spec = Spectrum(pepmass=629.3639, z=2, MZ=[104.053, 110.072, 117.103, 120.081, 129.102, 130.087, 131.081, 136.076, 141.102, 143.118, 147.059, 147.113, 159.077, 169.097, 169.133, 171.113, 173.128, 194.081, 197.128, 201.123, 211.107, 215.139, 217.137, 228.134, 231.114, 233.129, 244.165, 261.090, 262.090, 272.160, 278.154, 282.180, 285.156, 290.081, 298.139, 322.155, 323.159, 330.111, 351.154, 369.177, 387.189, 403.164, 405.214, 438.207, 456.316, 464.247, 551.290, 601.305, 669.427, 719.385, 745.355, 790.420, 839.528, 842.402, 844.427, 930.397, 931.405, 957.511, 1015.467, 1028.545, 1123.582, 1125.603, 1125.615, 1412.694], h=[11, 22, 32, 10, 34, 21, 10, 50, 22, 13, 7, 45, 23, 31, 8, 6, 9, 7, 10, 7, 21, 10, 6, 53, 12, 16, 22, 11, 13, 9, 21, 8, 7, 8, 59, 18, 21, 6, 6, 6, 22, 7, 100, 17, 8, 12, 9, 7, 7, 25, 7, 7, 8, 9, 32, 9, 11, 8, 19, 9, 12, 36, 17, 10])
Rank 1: GTPYGLAAAPVLK
How sure: 0.90
Modifications: none
Calculated monoisotopic mass: 1256.7129 Da
Mass error: +0.3 ppm
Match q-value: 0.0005
Taxon: Bacillus subtilis
Observed mass: 1256.713 Da
Ion assignments: 405.214 [internal YGLA], 228.134 [a3], 136.076 [imm. Y], 147.113 [y1], 129.102 [y1-H2O], 159.077 [b2], 130.087 [y1-NH3], 131.081 [a2], 456.316 [y4], 839.528 [y9], 669.427 [y7]

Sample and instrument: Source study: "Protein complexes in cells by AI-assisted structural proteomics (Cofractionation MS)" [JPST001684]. Organism: Bacillus subtilis subsp. subtilis str. 168. Conditions of this sample: strain: 168. The enzyme used for digestion was trypsin. Instrument = Q Exactive.